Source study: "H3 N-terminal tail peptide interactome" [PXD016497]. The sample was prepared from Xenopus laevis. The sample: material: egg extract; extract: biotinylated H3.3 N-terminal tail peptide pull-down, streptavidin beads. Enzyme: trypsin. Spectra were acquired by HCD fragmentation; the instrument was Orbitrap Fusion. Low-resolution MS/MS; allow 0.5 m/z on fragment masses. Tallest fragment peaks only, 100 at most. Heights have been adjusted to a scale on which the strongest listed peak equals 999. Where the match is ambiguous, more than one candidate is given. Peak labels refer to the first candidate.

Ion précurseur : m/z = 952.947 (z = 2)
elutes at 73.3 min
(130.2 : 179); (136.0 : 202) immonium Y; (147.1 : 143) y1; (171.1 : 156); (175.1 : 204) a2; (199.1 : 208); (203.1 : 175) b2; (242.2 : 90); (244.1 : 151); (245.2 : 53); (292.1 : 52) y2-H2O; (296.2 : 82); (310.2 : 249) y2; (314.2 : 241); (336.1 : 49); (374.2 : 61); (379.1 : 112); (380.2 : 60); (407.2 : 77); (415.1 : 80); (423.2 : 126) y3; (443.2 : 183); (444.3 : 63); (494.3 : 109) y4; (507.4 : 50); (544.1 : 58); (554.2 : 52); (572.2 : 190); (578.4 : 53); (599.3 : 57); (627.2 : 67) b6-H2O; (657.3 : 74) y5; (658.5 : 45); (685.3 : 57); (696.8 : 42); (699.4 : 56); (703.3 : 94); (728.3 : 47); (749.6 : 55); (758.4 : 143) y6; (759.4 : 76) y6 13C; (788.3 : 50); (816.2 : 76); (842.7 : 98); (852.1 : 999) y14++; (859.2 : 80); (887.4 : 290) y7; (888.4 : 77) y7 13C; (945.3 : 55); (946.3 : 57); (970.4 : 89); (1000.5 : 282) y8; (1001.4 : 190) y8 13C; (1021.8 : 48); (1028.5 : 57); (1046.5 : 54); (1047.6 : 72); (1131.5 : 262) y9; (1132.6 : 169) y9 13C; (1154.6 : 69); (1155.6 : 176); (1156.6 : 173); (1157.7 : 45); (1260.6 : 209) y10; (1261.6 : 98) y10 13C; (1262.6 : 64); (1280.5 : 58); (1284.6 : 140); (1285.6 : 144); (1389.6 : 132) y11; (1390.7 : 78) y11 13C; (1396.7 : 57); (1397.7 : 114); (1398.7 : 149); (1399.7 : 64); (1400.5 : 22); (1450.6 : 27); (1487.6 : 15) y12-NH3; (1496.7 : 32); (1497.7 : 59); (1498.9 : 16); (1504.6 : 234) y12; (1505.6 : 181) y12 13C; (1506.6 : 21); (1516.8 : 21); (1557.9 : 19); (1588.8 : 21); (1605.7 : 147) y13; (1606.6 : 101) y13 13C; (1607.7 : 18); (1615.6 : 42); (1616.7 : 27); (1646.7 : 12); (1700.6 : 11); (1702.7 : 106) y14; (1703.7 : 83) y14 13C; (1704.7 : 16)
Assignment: TTPTDEEMLETYALYK
Confidence: almost certain
Mods: none
Cleavages seen: 14 of 15
Protein match: Acyl-CoA-binding domain-containing protein 5 (dbi.S, Q6GND4)
Stretches of unproven order: none